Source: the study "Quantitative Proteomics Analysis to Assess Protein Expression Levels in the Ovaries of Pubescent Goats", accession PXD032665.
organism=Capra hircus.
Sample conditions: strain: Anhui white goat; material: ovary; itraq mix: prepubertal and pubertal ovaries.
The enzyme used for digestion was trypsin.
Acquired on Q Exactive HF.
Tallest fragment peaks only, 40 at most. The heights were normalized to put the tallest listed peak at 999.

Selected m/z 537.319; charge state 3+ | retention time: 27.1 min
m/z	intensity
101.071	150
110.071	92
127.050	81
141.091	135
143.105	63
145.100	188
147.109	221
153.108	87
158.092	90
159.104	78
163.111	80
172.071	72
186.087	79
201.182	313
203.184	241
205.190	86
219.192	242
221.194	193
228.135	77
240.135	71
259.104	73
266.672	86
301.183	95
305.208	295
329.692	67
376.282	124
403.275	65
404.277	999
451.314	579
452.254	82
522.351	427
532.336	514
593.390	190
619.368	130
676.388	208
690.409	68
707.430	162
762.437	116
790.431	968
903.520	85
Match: [iTRAQ8plex]-VQSGNINAAK[iTRAQ8plex] (0.99)
Modifications: an iTRAQ 8-plex tag on the N-terminus and an iTRAQ 8-plex tag on K10; Theoretical neutral mass: 1608.9409 Da; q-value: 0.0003; Neutral mass: 1608.935 Da
Explained peaks: {"y1": 451.314, "y2": 522.351, "y3": 593.390, "y4": 707.430, "b1": 404.277, "b2": 532.336, "b3": 619.368, "b4": 676.388, "b5": 790.431, "b6": 903.520, "y4-NH3": 690.409, "a1": 376.282, "a5": 762.437, "int NA-CO": 158.092, "int GN": 172.071, "int NA": 186.087, "immonium Q": 101.071, "tag ion": 305.208}